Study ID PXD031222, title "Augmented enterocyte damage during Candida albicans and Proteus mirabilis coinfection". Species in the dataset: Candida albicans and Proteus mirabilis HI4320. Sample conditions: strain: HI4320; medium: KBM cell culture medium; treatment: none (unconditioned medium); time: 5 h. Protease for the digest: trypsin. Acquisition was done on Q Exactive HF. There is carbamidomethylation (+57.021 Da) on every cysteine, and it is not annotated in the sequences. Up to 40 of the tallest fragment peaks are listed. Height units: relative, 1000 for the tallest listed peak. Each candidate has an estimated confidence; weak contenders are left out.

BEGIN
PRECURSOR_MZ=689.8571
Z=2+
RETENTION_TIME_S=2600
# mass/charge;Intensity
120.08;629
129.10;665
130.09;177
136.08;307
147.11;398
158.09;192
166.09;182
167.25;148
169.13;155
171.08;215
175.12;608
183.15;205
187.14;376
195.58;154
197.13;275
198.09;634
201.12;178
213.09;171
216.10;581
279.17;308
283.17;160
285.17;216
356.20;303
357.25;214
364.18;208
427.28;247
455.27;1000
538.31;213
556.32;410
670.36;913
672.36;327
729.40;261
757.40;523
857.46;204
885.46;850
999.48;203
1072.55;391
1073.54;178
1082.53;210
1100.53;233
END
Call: RQAVTNSQNTLF (0.99)
Mods: none; Intensity explained: 63%; Cleavages seen: 10 of 11; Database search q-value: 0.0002; Source protein: Chaperone protein DnaK (dnaK, B4F2V5); Taxon: Proteus mirabilis; Stretches of unproven order: R1-Q2
Identified fragments:
immonium F	120.08
y1	166.09
internal TN-H2O	198.09
internal VT	201.12
internal TN	216.10
y2	279.17
b2	285.17
b3	356.20
a4	427.28
b4	455.27
b5-H2O	538.31
b5	556.32
b6	670.36
a7	729.40
b7	757.40
a8	857.46
b8	885.46
b9	999.48
a10	1072.55
b10-H2O	1082.53
b10	1100.53